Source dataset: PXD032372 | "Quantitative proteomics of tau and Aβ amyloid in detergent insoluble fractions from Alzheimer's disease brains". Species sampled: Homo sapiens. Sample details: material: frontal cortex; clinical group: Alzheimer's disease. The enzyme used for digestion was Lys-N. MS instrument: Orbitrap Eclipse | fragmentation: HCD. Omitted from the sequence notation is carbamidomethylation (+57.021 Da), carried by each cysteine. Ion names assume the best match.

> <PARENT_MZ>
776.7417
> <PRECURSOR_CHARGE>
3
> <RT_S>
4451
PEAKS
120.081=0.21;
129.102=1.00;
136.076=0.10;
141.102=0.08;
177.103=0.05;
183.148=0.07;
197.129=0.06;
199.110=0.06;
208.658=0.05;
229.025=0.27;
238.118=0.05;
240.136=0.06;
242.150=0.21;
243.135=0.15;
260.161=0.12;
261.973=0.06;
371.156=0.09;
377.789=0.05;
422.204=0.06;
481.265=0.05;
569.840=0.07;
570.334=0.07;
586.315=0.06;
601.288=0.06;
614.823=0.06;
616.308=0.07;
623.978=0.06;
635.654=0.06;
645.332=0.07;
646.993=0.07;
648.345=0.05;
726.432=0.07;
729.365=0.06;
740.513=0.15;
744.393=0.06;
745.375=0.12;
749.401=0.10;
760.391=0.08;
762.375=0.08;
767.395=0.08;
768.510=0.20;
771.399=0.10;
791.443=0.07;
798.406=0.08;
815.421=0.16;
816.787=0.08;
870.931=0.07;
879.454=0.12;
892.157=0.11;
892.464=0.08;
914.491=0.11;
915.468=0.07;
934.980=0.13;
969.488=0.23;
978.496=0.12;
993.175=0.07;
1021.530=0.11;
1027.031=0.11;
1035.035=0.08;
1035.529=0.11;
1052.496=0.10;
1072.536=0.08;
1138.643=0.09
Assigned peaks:
* 260.161 = y2 +QI
* 744.393 = b7
* 815.421 = b8 +A
* 914.491 = b9 +V
* 749.401 = b14++
* 870.931 = b16++ +EN
* 934.980 = b17++ +Q
* 978.496 = b18++ +S
* 1035.035 = b19++ +L
* 242.150 = y2-H2O
* 243.135 = y2-NH3
* 570.334 = y5-H2O
* 798.406 = b8-NH3
* 969.488 = b18-H2O++
* 1035.529 = b19++ isotope
Ranked matches:
* KLDNTTAAVQELGRENQSLQI (90%)
Modified residues: none
Chemical formula: C97H166N30O36
Precursor error: -2.1 ppm
Explained intensity: 26%
Protein's organism: Homo sapiens
Measured neutral mass: 2327.203 Da
Residues the ladder does not order: K1-A7, Q10-R14, E15-N16, Q20-I21